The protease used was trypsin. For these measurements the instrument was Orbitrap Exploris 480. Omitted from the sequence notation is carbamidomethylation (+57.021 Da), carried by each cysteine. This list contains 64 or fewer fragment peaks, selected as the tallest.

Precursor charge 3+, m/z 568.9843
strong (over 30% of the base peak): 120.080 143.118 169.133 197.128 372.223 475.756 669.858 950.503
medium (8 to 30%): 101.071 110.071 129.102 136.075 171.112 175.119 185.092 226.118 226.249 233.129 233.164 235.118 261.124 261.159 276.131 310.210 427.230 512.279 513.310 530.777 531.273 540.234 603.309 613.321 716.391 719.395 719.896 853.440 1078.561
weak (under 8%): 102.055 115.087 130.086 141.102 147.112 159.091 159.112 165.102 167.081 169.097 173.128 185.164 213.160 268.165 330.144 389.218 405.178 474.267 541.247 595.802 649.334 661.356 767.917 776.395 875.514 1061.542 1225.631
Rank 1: VAPVLFQPHLEALDR
Posterior probability: 99%
Mods: none
Molecular formula: C79H125N21O21
Mass error: -2.8 ppm
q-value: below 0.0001
Precursor neutral mass: 1703.931 Da
Order not fixed by the main ion series: V1-A2, A12-D14
Assignments:
m/z 101.071: immonium Q
m/z 102.055: immonium E
m/z 110.071: immonium H
m/z 120.080: immonium F
m/z 141.102: int(AP-CO)
m/z 143.118: a2
m/z 169.097: int(AP)
m/z 169.133: int(PV-CO)
m/z 171.112: b2
m/z 175.119: y1
m/z 185.164: int(VL-CO)
m/z 197.128: int(PV)
m/z 213.160: int(VL)
m/z 226.118: int(QP)
m/z 233.164: int(LF-CO)
m/z 235.118: int(PH)
m/z 261.159: int(LF)
m/z 268.165: b3
m/z 310.210: int(PVL)
m/z 389.218: int(LFQ)
m/z 427.230: y7++
m/z 474.267: y4
m/z 475.756: y8++
m/z 530.777: y9-H2O++
m/z 531.273: y9-NH3++
m/z 603.309: y5
m/z 613.321: y10++
m/z 669.858: y11++
m/z 716.391: y6
m/z 719.395: y12++
m/z 719.896: y12++ isotope
m/z 767.917: y13++
m/z 950.503: y8
m/z 1061.542: y9-NH3
m/z 1078.561: y9
m/z 1225.631: y10